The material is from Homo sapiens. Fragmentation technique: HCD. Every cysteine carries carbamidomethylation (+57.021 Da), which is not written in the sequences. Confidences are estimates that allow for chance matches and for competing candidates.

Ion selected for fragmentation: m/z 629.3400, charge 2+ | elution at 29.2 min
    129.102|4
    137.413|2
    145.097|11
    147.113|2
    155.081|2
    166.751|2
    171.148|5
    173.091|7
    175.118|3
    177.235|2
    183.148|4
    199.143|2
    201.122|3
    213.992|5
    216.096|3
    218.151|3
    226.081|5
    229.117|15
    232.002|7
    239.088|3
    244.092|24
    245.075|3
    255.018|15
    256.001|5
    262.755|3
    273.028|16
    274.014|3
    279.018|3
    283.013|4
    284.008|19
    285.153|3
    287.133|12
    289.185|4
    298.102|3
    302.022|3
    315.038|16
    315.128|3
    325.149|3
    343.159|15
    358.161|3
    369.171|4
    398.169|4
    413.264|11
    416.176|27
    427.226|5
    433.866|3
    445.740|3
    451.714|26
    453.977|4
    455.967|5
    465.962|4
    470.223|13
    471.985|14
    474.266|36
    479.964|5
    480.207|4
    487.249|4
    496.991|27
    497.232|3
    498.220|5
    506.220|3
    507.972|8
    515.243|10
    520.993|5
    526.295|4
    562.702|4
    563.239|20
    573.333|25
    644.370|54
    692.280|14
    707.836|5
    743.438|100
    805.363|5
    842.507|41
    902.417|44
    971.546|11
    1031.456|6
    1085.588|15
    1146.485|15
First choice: TANEVVAVGGAAAK
Match confidence: very high
Modifications: none | Formula: C53H92N16O19 | Theoretical neutral mass: 1256.6725 Da | Precursor mass error: -5.6 ppm | Backbone bonds with an ion: 10 of 13 | From protein: Syndecan-3 (SDC3, O75056) | Residues: 329-342 | Observed mass: 1256.665 Da | Stretches of unproven order: T1-A2, G9-A11
Assigned peaks:
| m/z | ion |
|---|---|
| 743.44 | y_9+ |
| 644.37 | y_8+ |
| 842.51 | y_10+ |
| 474.27 | y_6+ |
| 416.18 | b_4+ |
| 573.33 | y_7+ |
| 244.09 | internal-NE |
| 1085.59 | y_12+ |
| 343.16 | internal-NEV |
| 229.12 | internal-EV |
| 287.13 | b_3+ |
| 971.55 | y_11+ |
| 145.10 | a_2+ |
| 515.24 | b_5+ |
| 173.09 | b_2+ |
| 171.15 | internal-VV-CO |
| 226.08 | internal-NE-H2O |
| 498.22 | b_5-NH3+ |
| 289.19 | y_3+ |
| 129.10 | y_1-H2O+ |
| 398.17 | b_4-H2O+ |
| 487.25 | a_5+ |
| 325.15 | internal-NEV-H2O |
| 285.15 | internal-AVGG |
| 201.12 | y_2-NH3+ |
| 497.23 | b_5-H2O+ |
| 216.10 | internal-NE-CO |
| 218.15 | y_2+ |
| 315.13 | internal-ANE |
| 199.14 | internal-VV |
| 155.08 | b_2-H2O+ |
| 147.11 | y_1+ |